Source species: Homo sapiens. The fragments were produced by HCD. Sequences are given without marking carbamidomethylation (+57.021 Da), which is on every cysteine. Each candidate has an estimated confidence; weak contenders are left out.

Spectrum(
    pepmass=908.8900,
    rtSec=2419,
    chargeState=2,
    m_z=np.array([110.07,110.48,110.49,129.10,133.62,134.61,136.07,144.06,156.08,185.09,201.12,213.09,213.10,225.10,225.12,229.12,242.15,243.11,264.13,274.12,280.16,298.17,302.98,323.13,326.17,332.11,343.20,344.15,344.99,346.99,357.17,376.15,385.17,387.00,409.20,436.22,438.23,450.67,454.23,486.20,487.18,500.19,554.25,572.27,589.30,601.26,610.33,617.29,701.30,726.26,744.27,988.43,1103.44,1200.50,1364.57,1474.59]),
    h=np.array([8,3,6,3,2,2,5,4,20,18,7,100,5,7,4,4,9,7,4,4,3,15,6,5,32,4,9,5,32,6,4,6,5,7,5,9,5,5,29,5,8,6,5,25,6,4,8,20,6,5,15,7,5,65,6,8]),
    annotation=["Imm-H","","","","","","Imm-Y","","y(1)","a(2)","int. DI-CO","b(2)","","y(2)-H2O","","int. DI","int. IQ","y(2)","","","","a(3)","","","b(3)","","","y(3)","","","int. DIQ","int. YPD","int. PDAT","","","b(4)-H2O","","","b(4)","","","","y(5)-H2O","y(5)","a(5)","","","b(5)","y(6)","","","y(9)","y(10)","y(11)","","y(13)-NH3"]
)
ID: PDIQYPDATDEDITSH
Confidence: near certain, 99%
Other candidates: nothing close
Modified residues: none
Formula: C77H113N19O32
Explained intensity: 71%
Backbone bonds with an ion: 11 of 15
Protein: Osteopontin (SPP1, P10451)
Species: Homo sapiens
Measured neutral mass: 1815.765 Da
Order not shown by the fragments: P1-D2, A8-D10, D12-I13